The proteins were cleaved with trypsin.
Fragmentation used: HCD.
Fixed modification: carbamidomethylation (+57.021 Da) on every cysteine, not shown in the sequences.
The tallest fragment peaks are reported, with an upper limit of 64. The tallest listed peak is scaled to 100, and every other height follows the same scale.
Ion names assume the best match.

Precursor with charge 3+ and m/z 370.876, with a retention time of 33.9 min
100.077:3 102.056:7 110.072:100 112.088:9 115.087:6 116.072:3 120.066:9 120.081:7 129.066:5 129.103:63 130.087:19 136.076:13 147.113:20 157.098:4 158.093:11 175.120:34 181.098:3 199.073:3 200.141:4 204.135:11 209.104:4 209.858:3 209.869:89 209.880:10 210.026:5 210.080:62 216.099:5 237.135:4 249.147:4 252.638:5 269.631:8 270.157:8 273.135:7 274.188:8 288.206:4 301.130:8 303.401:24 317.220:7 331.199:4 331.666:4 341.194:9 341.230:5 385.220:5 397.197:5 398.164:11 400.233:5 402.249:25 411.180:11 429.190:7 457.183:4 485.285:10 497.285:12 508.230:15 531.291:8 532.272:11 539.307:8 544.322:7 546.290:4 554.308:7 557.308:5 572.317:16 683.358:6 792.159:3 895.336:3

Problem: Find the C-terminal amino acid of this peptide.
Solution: Arginine (R).

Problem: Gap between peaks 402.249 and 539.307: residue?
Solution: Gap: 137.058 | Match: histidine (H) | Residue mass: 137.059

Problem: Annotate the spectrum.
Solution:
  110.072 H immonium
  112.088 R-NH3 immonium
  158.093 y1-NH3+
  175.120 y1+
  270.157 y4++
  274.188 y2+
  341.230 b3+
  385.220 y3-NH3+
  402.249 y3+
  485.285 b5+
  539.307 y4+
  544.322 a6+
  554.308 b6-H2O+
  572.317 b6+
  683.358 y6+

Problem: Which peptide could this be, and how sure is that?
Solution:
1. RALSGSHQVR - 0.99

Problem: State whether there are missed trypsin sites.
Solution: Uncut after R1; total 1.

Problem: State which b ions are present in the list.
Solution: b3, b5 and b6.

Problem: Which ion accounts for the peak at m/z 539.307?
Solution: The identity of the m/z 539.307 peak is y4+: the last 4 residues (HQVR), charge 1+.